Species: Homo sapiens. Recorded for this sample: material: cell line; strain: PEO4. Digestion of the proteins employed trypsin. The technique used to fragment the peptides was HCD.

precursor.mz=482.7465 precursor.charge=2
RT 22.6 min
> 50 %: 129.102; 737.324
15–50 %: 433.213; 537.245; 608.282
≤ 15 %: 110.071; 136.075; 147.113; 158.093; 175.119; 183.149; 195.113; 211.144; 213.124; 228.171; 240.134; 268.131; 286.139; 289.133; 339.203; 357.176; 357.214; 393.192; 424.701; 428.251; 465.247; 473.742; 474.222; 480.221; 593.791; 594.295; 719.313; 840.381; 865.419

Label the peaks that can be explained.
{"y1": 175.119, "y3": 393.192, "y4": 480.221, "y5": 537.245, "y6": 608.282, "y7": 737.324, "y8": 865.419, "y8++": 433.213, "b2": 228.171, "b3": 357.214, "b4": 428.251, "y1-NH3": 158.093, "y2-NH3": 289.133, "y7-H2O": 719.313, "y8-NH3++": 424.701, "b2-NH3": 211.144, "b3-H2O": 339.203, "precursor-H2O++": 473.742}

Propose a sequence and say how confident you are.
VKEAGSSMR 0.99

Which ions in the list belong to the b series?
b2, b3 and b4.

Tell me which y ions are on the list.
y1, y3, y4, y5, y6, y7 and y8.

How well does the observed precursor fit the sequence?
The deviation from the calculated m/z of 482.7477 is -2.4 ppm.

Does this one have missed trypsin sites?
1 missed: after K2.